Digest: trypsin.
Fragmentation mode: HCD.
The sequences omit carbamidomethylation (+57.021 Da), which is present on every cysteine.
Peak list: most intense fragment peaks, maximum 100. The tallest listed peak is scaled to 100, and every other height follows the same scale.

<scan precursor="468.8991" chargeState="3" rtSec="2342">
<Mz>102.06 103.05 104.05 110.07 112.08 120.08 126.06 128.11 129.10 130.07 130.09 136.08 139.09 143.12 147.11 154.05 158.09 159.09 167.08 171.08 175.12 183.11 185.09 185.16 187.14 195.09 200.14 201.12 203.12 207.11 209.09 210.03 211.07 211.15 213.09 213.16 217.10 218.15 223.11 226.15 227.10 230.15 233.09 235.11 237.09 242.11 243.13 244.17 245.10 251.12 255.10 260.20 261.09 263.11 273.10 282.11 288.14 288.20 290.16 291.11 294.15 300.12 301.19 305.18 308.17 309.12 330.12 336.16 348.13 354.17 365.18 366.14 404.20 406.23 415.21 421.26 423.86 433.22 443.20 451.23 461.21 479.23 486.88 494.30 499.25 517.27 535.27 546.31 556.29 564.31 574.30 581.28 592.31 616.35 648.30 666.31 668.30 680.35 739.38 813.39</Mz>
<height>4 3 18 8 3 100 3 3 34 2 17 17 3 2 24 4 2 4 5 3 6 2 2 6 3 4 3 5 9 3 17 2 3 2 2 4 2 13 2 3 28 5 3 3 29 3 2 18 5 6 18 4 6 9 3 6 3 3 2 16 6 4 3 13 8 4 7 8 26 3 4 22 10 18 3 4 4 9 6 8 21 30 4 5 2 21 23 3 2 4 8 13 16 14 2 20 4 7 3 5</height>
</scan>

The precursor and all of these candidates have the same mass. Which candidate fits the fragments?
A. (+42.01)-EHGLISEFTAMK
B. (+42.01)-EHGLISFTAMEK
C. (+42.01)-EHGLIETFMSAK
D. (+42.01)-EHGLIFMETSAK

D fits best. Matching b and y ions: 6 for A, 6 for B, 8 for C and 12 for D.

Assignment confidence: high
Labelled peaks: 102.06 = immonium E, 104.05 = immonium M, 110.07 = immonium H, 120.08 = immonium F, 129.10 = y1-H2O, 130.09 = y1-NH3, 147.11 = y1, 195.09 = internal-HG, 200.14 = y2-H2O, 201.12 = y2-NH3, 218.15 = y2, 233.09 = internal-ME-CO, 261.09 = internal-ME, 291.11 = b2-H2O, 305.18 = y3, 309.12 = b2, 348.13 = b3-H2O, 366.14 = b3, 406.23 = y4, 421.26 = internal-HGLI, 451.23 = a4, 461.21 = b4-H2O, 479.23 = b4, 535.27 = y5, 564.31 = a5, 574.30 = b5-H2O, 592.31 = b5, 648.30 = y6-H2O, 666.31 = y6, 739.38 = b6, 813.39 = y7